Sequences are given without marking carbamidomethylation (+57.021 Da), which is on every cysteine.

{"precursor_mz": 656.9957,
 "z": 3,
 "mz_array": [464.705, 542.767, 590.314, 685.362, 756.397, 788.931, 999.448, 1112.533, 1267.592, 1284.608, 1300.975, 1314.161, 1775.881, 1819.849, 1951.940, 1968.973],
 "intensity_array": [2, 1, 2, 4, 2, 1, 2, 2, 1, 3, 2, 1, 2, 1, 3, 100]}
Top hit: GHSFSFHGAALTAPQQGQK
Estimated probability: 90%
Modified residues: none; Error: +2.6 ppm; Protein match: GDH/6PGL endoplasmic bifunctional protein (H6pd, Q8CFX1); Position in protein: 54-72; Precursor neutral mass: 1967.965 Da; Residues the ladder does not order: G1-A9, P14-K19
Assigned peaks:
mz,ion
1968.973,p+
685.362,y6+
1284.608,b13+
1112.533,b11+
464.705,b9++
999.448,b10+
756.397,y7+

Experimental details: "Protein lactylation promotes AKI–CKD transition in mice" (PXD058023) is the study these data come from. Sample origin: Mus musculus. Sample details: material: kidney. Protein cleavage by trypsin. Tandem mass spectra were obtained on timsTOF Pro. Note that fragments of known charge are reported as if singly charged.